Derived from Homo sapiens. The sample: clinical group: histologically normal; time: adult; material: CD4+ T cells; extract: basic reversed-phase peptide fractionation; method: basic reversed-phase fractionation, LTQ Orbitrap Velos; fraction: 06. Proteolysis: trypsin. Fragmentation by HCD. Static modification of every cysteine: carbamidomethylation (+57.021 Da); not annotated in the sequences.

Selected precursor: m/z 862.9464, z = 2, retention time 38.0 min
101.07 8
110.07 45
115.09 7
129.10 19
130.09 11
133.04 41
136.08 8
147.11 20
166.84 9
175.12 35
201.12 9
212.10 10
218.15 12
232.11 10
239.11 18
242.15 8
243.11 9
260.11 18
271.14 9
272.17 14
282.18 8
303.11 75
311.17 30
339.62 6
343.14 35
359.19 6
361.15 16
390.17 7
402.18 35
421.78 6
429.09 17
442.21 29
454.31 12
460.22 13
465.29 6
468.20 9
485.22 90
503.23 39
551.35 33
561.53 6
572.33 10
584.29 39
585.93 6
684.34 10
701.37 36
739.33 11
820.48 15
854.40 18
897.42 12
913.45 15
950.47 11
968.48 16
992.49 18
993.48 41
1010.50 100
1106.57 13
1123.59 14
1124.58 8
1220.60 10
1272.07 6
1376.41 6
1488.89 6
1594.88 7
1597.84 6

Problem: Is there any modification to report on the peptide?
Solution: Yes. To be listed: carbamylation on the N-terminus.

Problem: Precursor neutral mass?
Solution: Neutral mass: 1723.878 Da; formula: (m/z − 1.00728) × 2.

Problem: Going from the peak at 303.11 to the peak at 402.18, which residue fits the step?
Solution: Difference 99.07, in line with valine (V) (residue mass 99.07).

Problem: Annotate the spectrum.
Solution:
m/z 175.12: y(1) +R
m/z 272.17: y(2) +P
m/z 572.33: y(5) +SGR
m/z 701.37: y(6) +E
m/z 913.45: y(8) +PD
m/z 1010.50: y(9) +P
m/z 1123.59: y(10) +L
m/z 303.11: b(2) +[Carbamyl]-VC
m/z 402.18: b(3) +V
m/z 503.23: b(4) +T
m/z 684.34: y(6)-NH3
m/z 992.49: y(9)-H2O
m/z 993.48: y(9)-NH3
m/z 1106.57: y(10)-NH3
m/z 485.22: b(4)-H2O
m/z 584.29: b(5)-H2O
m/z 115.09: a(1)
m/z 201.12: int. VT
m/z 232.11: int. CV-CO
m/z 260.11: int. CV
m/z 343.14: int. CVT-H2O
m/z 361.15: int. CVT
m/z 460.22: int. CVTV
m/z 133.04: C(cam) immonium

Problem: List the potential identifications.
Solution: [Carbamyl]-VCVTVLPPDESGRPR (almost certain)

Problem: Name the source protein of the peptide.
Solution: Signal-induced proliferation-associated protein 1 (SIPA1, Q96FS4), residues 754 to 768.